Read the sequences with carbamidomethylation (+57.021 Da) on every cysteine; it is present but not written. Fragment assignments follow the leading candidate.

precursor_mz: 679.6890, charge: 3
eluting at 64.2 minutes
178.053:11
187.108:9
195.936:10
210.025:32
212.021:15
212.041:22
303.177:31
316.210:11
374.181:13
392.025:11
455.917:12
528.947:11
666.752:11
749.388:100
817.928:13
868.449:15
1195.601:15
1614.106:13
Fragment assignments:
y_2+: 303.177
y_13++: 749.388
y_14++: 817.928
y_15++: 868.449
Candidates, best first:
- TTVTHPTQAQLDAVRDQR (confidence 60%)
Neutral mass: 2036.045 Da

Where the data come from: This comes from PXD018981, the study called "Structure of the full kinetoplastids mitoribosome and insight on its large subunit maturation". The study covers Leishmania tarentolae and Trypanosoma cruzi cruzi. Digest: trypsin. Measurements were performed with Q Exactive as the instrument.